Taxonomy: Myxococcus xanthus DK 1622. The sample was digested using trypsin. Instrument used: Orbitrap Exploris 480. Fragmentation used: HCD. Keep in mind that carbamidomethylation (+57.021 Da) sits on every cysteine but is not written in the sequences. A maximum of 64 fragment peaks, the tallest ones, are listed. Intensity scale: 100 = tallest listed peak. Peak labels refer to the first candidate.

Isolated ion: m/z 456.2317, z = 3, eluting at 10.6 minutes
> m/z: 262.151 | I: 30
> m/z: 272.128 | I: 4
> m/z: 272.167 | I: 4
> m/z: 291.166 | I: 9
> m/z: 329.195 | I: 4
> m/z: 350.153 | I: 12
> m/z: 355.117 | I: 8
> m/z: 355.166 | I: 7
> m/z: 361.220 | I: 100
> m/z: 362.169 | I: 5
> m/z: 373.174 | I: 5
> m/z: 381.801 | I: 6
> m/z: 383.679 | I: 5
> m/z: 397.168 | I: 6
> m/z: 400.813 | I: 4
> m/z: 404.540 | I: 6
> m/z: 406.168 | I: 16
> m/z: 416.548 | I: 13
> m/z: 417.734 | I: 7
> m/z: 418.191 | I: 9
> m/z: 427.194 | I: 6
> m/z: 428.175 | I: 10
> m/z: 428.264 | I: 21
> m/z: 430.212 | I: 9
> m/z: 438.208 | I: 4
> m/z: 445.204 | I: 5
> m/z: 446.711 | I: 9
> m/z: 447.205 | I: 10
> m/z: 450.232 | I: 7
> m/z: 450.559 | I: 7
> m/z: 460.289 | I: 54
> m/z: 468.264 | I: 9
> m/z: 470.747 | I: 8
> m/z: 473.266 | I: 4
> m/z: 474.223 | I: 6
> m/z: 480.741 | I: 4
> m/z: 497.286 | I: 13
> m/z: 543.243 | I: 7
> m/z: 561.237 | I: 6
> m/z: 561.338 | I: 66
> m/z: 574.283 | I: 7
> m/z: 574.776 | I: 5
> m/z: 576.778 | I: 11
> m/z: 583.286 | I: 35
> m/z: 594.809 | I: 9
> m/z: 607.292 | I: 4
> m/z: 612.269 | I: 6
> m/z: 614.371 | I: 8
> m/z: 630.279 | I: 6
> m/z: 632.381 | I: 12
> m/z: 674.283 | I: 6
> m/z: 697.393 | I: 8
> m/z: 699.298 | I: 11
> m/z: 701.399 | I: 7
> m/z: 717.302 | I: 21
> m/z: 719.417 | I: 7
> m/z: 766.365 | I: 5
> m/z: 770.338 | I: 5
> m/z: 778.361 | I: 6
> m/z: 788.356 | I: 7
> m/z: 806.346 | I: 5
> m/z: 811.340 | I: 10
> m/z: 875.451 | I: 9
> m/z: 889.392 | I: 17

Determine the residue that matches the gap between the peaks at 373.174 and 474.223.
A difference of 101.049 is observed; it matches threonine (T), residue mass 101.048.

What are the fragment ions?
262.15 y(2), 272.13 int. PSS, 272.17 y(5)-H2O++, 355.17 b(4)-H2O, 361.22 y(3), 373.17 b(4), 450.23 parent-H2O+++, 450.56 parent-NH3+++, 460.29 y(4), 474.22 b(5), 543.24 b(6)-H2O, 561.34 y(5), 614.37 y(6)-H2O, 630.28 b(7)-H2O, 632.38 y(6), 701.40 y(7)-H2O, 717.30 b(8)-H2O, 719.42 y(7), 778.36 a(9), 788.36 b(9)-H2O, 806.35 b(9), 875.45 y(9)-H2O, 889.39 b(10)-H2O

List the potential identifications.
TPSSTSSSATVVSR
Confidence in the match: almost certain, 98%

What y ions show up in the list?
y2, y3, y4, y5, y6 and y7.